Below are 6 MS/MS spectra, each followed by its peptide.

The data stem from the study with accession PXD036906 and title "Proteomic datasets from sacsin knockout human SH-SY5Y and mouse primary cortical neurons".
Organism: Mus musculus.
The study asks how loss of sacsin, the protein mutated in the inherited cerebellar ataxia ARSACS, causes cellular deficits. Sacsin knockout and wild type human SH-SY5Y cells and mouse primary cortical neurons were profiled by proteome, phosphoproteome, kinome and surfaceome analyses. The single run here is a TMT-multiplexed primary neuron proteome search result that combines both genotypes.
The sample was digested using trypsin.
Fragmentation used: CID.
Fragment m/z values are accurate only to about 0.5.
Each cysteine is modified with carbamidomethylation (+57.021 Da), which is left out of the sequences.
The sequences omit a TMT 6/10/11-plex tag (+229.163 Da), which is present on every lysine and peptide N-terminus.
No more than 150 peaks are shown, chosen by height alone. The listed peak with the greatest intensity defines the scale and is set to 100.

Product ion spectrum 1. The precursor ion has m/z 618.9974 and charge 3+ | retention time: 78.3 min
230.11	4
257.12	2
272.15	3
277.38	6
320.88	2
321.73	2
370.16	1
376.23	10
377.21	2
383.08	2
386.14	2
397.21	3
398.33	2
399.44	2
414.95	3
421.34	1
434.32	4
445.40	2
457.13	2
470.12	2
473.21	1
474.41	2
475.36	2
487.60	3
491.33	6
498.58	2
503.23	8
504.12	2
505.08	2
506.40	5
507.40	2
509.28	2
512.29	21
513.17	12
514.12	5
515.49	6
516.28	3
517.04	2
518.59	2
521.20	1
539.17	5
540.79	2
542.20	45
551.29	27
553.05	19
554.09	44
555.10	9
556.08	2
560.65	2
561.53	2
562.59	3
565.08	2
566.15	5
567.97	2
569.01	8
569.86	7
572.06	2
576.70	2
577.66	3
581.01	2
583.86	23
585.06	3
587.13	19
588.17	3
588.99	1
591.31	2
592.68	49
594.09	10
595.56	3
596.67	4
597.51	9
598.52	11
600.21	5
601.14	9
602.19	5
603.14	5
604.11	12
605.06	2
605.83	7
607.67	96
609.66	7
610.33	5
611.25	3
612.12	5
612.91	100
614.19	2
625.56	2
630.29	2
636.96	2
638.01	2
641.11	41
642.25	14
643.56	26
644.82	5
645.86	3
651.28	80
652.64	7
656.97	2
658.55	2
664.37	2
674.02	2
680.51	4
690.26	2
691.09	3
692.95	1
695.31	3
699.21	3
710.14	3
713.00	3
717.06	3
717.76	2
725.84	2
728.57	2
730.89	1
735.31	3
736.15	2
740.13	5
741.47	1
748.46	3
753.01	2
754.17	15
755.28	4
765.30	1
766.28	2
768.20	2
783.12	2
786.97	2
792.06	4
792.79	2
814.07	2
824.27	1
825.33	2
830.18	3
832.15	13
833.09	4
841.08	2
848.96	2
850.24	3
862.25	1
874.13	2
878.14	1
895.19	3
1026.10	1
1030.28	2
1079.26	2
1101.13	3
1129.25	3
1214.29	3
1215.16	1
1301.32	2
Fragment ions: 503.23 [y10-H2O++] | 512.29 [y10++] | 542.20 [b9-H2O++] | 551.29 [b9++] | 554.09 [y5] | 555.10 [y5 M+1] | 587.13 [b4-NH3] | 588.17 [b4-NH3 M+1] | 598.52 [b10-H2O++] | 604.11 [b4] | 605.06 [b4 M+1] | 607.67 [b10++] | 612.91 [parent-H2O+++] | 641.11 [y6] | 642.25 [y6 M+1] | 651.28 [b11++] | 699.21 [b5-H2O] | 754.17 [y7] | 755.28 [y7 M+1] | 832.15 [b6] | 833.09 [b6 M+1]
Best hit: ESTGLDPTALSPANPR [0.99]
Molecular formula: C76[13C]4H132N21[15N]O28
Calculated mass: 1853.9686 Da
Precursor error: +1.0 ppm
Matched intensity: 54%
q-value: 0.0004

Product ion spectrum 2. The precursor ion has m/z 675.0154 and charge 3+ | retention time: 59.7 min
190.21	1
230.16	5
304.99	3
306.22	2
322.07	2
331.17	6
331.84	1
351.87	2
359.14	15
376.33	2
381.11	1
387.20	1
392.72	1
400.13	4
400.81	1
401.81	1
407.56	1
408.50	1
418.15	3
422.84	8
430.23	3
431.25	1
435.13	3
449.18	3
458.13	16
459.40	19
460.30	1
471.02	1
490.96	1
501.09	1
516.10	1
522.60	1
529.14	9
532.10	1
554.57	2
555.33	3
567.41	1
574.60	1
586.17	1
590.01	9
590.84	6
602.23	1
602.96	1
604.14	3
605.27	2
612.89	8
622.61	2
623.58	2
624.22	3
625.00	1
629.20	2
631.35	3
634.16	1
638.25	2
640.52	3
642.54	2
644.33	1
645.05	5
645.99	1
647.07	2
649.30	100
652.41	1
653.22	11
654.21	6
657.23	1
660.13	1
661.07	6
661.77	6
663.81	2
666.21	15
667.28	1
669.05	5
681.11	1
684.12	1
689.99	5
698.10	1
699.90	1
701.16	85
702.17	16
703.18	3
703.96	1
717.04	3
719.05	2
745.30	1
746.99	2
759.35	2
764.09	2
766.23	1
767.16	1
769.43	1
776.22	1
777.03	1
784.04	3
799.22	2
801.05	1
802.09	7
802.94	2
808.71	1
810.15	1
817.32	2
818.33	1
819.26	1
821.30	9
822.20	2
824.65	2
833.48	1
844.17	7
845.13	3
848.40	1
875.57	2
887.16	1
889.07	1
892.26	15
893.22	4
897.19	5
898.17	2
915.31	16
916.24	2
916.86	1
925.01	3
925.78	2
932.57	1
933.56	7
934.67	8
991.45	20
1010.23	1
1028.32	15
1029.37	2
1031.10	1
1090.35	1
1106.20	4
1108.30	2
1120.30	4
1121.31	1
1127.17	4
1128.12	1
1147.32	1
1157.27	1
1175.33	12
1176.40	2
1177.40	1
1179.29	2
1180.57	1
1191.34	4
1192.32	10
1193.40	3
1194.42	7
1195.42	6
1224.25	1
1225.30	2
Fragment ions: 458.13 [y8++] | 590.01 [b10++] | 612.89 [y11++] | 799.22 [b6] | 844.17 [y7] | 845.13 [y7 M+1] | 915.31 [y8] | 916.24 [y8 M+1]
Best hit: LAACGPPPDAPCAELVR [0.99]
Molecular formula: C84[13C]4H144N23[15N]O26S2
Calculated mass: 2022.0230 Da
Precursor error: +0.7 ppm
Matched intensity: 9%
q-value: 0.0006

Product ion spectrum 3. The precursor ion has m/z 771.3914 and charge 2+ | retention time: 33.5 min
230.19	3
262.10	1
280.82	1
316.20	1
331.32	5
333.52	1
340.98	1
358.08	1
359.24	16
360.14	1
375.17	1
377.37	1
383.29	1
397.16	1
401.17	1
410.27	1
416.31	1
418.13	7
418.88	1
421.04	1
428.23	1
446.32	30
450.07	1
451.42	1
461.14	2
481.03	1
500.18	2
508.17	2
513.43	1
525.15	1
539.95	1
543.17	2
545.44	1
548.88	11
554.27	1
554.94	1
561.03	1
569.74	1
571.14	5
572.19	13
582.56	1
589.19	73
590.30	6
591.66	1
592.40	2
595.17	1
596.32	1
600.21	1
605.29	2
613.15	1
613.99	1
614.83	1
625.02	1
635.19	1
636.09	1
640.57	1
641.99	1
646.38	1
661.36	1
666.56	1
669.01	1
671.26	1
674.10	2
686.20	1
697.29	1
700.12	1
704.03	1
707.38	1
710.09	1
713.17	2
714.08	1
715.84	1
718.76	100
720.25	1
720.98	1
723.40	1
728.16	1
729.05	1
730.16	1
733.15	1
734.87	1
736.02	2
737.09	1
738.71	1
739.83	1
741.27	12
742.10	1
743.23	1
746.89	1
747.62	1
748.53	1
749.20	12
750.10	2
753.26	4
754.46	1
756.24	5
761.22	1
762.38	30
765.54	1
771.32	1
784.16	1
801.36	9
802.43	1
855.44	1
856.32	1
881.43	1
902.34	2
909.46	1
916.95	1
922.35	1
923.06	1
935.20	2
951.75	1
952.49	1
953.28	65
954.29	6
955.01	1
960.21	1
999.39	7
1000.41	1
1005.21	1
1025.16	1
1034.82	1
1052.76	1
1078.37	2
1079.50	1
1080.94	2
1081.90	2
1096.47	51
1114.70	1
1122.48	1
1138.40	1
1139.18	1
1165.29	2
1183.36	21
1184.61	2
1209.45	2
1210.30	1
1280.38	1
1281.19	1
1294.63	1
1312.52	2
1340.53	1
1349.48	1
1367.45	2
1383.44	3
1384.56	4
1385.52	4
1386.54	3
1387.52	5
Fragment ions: 331.32 [a1] | 359.24 [b1] | 360.14 [b1 M+1] | 418.13 [a2] | 446.32 [b2] | 548.88 [y11++] | 571.14 [y6-H2O] | 572.19 [y6-NH3] | 589.19 [y6] | 590.30 [y6 M+1] | 741.27 [b5] | 742.10 [b5 M+1] | 762.38 [parent-H2O++] | 801.36 [y8] | 802.43 [y8 M+1] | 953.28 [b7] | 954.29 [b7 M+1] | 999.39 [y10] | 1000.41 [y10 M+1] | 1096.47 [y11] | 1183.36 [y12] | 1209.45 [b10] | 1210.30 [b10 M+1]
Best hit: ESPPTPDQGAASR [0.99]
Molecular formula: C61[13C]4H105N18[15N]O24
Calculated mass: 1540.7684 Da
Precursor error: -0.1 ppm
Matched intensity: 60%
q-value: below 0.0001

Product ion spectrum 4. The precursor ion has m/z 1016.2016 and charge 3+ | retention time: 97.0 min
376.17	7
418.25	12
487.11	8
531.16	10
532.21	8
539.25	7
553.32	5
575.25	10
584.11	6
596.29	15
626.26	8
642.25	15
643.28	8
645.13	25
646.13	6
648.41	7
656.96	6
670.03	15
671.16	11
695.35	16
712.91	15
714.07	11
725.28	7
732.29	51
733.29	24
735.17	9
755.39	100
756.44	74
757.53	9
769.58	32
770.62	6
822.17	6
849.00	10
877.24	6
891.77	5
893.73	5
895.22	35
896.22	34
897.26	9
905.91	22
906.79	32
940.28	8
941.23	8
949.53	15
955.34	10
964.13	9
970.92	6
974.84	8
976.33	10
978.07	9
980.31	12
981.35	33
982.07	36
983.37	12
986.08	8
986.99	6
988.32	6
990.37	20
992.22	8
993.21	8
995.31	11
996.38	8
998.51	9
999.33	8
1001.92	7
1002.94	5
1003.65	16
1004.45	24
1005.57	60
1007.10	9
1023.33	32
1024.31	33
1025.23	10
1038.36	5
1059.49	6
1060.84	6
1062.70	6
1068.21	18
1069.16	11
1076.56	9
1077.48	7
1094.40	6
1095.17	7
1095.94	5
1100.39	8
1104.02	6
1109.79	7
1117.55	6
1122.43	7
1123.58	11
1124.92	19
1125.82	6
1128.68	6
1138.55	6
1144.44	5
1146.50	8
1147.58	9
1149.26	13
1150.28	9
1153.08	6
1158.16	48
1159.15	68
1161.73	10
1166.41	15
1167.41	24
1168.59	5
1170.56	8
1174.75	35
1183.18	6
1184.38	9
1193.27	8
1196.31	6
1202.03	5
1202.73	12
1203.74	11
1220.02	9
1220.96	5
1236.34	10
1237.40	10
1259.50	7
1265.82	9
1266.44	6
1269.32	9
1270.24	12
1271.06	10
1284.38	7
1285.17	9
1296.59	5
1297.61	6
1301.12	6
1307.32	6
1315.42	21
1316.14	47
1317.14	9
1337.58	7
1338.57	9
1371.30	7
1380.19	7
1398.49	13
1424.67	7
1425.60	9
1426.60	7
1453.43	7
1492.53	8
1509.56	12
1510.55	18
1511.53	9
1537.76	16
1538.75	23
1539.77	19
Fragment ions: 418.25 [y3] | 531.16 [y4] | 642.25 [b4] | 643.28 [b4 M+1] | 645.13 [y5] | 646.13 [y5 M+1] | 732.29 [y6] | 733.29 [y6 M+1] | 755.39 [b5 or y13++] | 769.58 [b12++] | 895.22 [y7] | 905.91 [b15++] | 980.31 [b7] | 990.37 [y17++] | 1003.65 [b17-H2O++] | 1023.33 [y8] | 1076.56 [b18++] | 1122.43 [y9] | 1146.50 [y20++] | 1158.16 [b19++] | 1236.34 [y10] | 1237.40 [y10 M+1] | 1337.58 [y11] | 1424.67 [b11] | 1509.56 [y13] | 1537.76 [b12]
Best hit: VLTVIPQSVEEIGDTNVQYSNLQDR [0.99]
Molecular formula: C129[13C]4H217N34[15N]O46
Calculated mass: 3045.5821 Da
Precursor error: +0.3 ppm
Matched intensity: 27%
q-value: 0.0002

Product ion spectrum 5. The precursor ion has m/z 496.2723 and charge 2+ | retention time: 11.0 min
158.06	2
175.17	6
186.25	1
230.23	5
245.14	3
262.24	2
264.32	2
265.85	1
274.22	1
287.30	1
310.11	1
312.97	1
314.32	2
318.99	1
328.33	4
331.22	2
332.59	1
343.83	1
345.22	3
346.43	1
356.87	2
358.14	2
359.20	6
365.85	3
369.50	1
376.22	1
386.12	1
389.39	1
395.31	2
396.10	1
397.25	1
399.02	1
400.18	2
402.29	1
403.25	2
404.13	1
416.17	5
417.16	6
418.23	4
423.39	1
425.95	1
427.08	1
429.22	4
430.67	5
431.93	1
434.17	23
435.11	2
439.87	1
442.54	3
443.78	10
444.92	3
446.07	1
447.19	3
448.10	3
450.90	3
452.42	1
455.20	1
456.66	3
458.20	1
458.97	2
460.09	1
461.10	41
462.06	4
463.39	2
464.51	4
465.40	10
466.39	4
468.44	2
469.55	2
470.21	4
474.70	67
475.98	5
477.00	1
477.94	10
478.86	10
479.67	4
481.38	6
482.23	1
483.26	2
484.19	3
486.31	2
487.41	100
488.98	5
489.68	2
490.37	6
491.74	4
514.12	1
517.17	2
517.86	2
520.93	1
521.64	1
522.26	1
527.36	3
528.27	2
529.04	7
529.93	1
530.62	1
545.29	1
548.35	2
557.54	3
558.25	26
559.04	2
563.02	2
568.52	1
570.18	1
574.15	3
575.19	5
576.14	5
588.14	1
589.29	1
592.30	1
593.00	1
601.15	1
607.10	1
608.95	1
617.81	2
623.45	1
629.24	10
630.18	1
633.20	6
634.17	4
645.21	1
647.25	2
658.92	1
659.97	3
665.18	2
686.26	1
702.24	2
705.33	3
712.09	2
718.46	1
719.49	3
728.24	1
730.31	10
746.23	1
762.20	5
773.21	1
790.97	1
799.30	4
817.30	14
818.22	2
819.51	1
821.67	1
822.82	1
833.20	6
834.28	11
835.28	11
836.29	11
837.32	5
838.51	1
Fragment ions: 158.06 [y1-NH3] | 175.17 [y1] | 416.17 [y4-H2O] | 417.16 [y4-NH3] | 429.22 [b3] | 434.17 [y4] | 435.11 [y4 M+1] | 487.41 [parent-H2O++] | 558.25 [b4] | 629.24 [b5] | 630.18 [b5 M+1] | 705.33 [y7] | 730.31 [b6] | 799.30 [b7-H2O] | 817.30 [b7] | 818.22 [b7 M+1]
Best hit: GAAEATSR [0.99]
Molecular formula: C37[13C]4H71N12[15N]O15
Calculated mass: 990.5297 Da
Precursor error: +0.3 ppm
Matched intensity: 32%
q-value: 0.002

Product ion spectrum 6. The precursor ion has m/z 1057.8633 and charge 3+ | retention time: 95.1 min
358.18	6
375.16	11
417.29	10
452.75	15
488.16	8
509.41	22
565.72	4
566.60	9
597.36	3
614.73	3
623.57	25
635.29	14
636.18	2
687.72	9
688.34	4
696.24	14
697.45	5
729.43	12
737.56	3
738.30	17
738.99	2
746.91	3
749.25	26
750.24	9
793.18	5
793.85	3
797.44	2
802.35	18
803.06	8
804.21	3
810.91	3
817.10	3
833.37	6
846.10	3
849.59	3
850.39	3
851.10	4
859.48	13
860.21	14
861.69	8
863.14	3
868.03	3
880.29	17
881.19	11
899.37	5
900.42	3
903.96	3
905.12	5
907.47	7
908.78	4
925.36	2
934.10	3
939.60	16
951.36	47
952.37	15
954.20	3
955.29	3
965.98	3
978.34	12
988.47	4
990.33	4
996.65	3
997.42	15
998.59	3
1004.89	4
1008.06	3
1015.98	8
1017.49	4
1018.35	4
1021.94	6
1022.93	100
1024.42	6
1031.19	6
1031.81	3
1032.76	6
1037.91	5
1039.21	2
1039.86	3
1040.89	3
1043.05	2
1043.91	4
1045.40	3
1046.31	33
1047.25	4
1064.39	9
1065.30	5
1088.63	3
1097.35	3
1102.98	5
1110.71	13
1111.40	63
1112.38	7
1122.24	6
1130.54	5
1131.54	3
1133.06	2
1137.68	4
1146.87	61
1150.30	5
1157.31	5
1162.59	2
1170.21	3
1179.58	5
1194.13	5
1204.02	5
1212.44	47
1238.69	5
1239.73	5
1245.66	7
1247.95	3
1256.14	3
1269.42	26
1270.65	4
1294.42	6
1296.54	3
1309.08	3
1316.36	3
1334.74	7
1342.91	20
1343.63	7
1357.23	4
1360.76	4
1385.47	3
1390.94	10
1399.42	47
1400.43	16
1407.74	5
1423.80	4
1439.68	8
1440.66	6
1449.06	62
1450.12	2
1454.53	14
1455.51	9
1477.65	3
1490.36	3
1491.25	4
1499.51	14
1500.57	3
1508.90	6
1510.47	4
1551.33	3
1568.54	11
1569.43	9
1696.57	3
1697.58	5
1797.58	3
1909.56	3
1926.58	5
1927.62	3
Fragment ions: 375.16 [y3] | 417.29 [b6++] | 452.75 [b7++] | 488.16 [y4] | 509.41 [b8++] | 597.36 [b4] | 623.57 [b10++] | 635.29 [y5] | 636.18 [y5 M+1] | 687.72 [b11++] | 696.24 [b5] | 729.43 [b12-H2O++] | 738.30 [b12++] | 749.25 [y6] | 750.24 [y6 M+1] | 802.35 [b13++] | 833.37 [b6] | 859.48 [b14++] | 880.29 [y7] | 881.19 [y7 M+1] | 899.37 [y15++] | 939.60 [b15++] | 951.36 [y8] | 952.37 [y8 M+1] | 997.42 [b16++] | 1017.49 [b8] | 1064.39 [y9] | 1065.30 [y9 M+1] | 1111.40 [b18++] | 1130.54 [b9] | 1131.54 [b9 M+1] | 1146.87 [b19++] | 1179.58 [y10] | 1212.44 [b20++] | 1245.66 [b10] | 1269.42 [b21++] | 1294.42 [y11] | 1342.91 [b22++] | 1399.42 [b23++] | 1407.74 [y25++] | 1449.06 [b24++] | 1454.53 [y12] | 1455.51 [y12 M+1] | 1499.51 [b25++] | 1568.54 [y13] | 1569.43 [y13 M+1] | 1696.57 [y14]
Best hit: QPAAVHALIDETQNCDDIAMNFLVTR [0.99]
Molecular formula: C133[13C]4H220N37[15N]O44S2
Calculated mass: 3170.5692 Da
Precursor error: -0.3 ppm
Matched intensity: 57%
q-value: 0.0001